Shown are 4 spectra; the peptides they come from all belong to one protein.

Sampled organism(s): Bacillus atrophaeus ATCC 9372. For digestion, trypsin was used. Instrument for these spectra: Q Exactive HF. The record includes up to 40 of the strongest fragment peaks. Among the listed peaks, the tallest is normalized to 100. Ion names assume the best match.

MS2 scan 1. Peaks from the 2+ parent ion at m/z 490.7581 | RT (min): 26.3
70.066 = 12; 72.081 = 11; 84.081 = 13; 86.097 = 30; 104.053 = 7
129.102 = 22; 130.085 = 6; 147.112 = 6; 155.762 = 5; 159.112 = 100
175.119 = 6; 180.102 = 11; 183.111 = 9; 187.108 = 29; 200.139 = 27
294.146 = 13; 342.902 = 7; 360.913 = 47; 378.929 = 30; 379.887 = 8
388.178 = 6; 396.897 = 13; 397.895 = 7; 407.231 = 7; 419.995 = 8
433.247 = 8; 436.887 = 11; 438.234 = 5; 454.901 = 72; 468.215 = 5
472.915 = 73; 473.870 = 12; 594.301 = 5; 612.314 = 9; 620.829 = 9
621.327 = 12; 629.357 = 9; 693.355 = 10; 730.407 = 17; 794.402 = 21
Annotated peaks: a2 159.112 | imm L/I 86.097 | b2 187.108 | y1-H2O 129.102 | y7 794.402 | y7-CH4SO 730.407 | imm K-NH3 84.081 | y2 294.146 | imm V 72.081 | y6 693.355 | y6-CH4SO 629.357 | imm M 104.053 | y3 407.231 | y1 147.112 | int. TSQA 388.178 | y1-NH3 130.085 | y8-H2O++ 438.234
Peptide call: SVTSQAIM[Oxidation]K
How sure: 0.99

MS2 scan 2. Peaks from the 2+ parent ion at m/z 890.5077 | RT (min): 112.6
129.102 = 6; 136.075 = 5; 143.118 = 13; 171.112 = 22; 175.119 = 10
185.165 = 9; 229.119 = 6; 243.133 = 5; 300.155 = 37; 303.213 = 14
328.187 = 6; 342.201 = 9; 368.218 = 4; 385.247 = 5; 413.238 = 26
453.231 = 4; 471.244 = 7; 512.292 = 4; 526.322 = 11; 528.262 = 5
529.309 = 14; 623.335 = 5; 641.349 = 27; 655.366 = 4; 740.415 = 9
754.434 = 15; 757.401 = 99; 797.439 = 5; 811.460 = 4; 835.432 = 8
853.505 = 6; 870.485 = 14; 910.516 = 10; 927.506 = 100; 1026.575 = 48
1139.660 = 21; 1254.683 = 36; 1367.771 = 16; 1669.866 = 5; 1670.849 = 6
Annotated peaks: y8 927.506 | y6 757.401 | y9 1026.575 | b3 300.155 | y11 1254.683 | b6 641.349 | b4 413.238 | b2 171.112 | y10 1139.660 | y12 1367.771 | b7 754.434 | y2 303.213 | y4 529.309 | y7 870.485 | a2 143.118 | b5 526.322 | y1 175.119 | b9 910.516 | int. VEL 342.201 | int. ELLD 471.244 | b8 853.505 | int. DLV 328.187 | int. VE 229.119 | int. EL 243.133 | a4 385.247 | b6-H2O 623.335
Peptide call: AVELLDLVGIPMPEKR
How sure: 0.99

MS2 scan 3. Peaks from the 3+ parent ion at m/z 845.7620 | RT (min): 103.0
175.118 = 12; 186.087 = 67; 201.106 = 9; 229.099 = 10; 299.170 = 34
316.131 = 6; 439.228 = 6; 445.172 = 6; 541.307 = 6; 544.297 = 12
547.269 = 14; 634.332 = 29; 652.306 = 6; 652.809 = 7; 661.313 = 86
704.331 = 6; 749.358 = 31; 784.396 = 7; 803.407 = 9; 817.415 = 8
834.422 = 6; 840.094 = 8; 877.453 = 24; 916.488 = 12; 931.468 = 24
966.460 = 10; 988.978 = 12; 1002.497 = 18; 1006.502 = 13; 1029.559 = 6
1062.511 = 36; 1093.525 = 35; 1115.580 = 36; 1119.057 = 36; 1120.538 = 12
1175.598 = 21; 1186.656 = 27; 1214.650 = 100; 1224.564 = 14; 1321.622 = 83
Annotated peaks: b11 1214.650 | y11++ 661.313 | y11 1321.622 | b2 186.087 | y18++ 1062.511 | b10 1115.580 | y19++ 1119.057 | y9 1093.525 | b3 299.170 | y6 749.358 | y5 634.332 | a11 1186.656 | y7 877.453 | y16++ 931.468 | y20++ 1175.598 | b9 1002.497 | y9++ 547.269 | y10 1224.564 | y8 1006.502 | y17++ 988.978 | y1 175.118 | int. PM 229.099 | int. PM-CO 201.106 | y11-H2O++ M+1 652.809 | y7++ 439.228 | int. PMS 316.131 | int. PMSE 445.172 | y11-H2O++ 652.306 | b5-H2O 541.307
Peptide call: GQILFDGRDLVPMSEKDMQSIR
How sure: 0.99

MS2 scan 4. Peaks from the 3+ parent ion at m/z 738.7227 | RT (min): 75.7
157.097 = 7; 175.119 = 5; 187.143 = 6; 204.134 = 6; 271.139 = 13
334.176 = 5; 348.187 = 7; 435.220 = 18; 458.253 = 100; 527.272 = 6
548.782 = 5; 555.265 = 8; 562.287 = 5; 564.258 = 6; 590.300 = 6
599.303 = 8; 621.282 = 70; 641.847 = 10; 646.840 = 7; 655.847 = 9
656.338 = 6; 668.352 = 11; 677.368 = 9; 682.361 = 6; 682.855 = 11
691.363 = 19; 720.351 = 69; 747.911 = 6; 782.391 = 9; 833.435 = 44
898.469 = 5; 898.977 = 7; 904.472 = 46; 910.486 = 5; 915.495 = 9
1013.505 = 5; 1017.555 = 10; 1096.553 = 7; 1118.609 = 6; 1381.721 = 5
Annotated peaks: y7 621.282 | y8 720.351 | y10 904.472 | y9 833.435 | b13++ 691.363 | y5 435.220 | b3 271.139 | b6 668.352 | b13-NH3++ 682.855 | y11 1017.555 | b12++ 655.847 | b7 782.391 | b11++ 599.303 | b5 555.265 | y4 348.187 | b12-H2O++ 646.840 | b10 1096.553 | b2 157.097 | y18++ 898.977 | b11-H2O++ 590.300 | b13-H2O++ 682.361 | y12 1118.609 | b14++ 747.911 | y6 564.258 | y2 204.134 | a5 527.272 | b10++ 548.782 | b8 910.486 | b13 1381.721
Peptide call: GVNFHLNKGETLAIVGESGSGK
How sure: 0.99

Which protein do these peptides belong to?
Oligopeptide ABC transporter ATP-binding protein (BATR1942_03365, A0ABM5LUV5).

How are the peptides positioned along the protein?
GVNFHLNKGETLAIVGESGSGK (26-47), SVTSQAIMK (48-56), GQILFDGRDLVPMSEKDMQSIR (68-89), AVELLDLVGIPMPEKR (133-148).

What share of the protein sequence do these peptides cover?
A total of 69 of 355 residues (19%).